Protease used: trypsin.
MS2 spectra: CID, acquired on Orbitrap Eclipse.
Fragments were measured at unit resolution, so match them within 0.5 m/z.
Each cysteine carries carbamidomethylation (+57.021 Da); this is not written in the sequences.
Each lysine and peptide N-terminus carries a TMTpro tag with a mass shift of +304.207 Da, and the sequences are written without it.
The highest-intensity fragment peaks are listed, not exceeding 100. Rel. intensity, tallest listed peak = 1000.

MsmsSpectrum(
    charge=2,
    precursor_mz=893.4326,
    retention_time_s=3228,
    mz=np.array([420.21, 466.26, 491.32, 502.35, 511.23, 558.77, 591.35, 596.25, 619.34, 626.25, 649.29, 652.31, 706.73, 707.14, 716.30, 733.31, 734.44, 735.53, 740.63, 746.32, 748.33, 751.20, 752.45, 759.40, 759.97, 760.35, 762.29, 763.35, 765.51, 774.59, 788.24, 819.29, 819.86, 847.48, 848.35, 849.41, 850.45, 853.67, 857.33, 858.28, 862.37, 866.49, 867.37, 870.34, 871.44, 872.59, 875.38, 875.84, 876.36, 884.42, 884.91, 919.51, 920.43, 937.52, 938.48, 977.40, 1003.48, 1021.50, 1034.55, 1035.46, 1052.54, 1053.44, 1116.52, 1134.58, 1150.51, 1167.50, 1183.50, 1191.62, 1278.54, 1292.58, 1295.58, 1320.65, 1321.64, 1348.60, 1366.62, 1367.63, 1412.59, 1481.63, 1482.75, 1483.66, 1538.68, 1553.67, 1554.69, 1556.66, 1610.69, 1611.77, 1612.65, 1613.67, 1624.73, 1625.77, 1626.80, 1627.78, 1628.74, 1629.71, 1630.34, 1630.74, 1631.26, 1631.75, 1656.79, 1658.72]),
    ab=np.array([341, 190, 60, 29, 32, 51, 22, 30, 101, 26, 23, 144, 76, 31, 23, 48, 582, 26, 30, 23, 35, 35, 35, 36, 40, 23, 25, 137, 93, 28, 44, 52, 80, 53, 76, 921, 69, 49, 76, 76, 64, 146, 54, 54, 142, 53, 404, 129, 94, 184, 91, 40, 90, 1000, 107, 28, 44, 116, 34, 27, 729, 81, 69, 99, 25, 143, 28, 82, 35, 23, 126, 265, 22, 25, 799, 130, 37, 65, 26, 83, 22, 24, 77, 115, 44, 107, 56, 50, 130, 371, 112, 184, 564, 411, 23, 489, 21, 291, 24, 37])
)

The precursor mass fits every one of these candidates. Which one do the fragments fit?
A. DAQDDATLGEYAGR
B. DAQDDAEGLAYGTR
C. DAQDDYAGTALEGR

Best fit: A
Tally of matched b and y ions: 22 for A, 13 for B and 13 for C.

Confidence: 99%
Labelled peaks: 466.26 y4, 652.31 y6, 765.51 y7, 866.49 y8, 937.52 y9, 1052.54 y10, 1167.50 y11, 1295.58 y12, 1366.62 y13, 420.21 b1, 491.32 b2, 619.34 b3, 734.44 b4, 849.41 b5, 920.43 b6, 1021.50 b7, 1134.58 b8, 1191.62 b9, 1320.65 b10, 1483.66 b11, 1554.69 b12, 1611.77 b13, 748.33 y7-NH3, 848.35 y8-H2O, 919.51 y9-H2O, 1034.55 y10-H2O, 1150.51 y11-NH3, 1278.54 y12-NH3, 1348.60 y13-H2O, 716.30 b4-H2O, 1003.48 b7-H2O, 1116.52 b8-H2O, 591.35 a3, 884.42 precursor-H2O 2+, 735.53 b4 isotope, 850.45 b5 isotope, 867.37 y8 isotope, 938.48 y9 isotope, 1053.44 y10 isotope, 1321.64 b10 isotope, 1367.63 y13 isotope, 1612.65 b13 isotope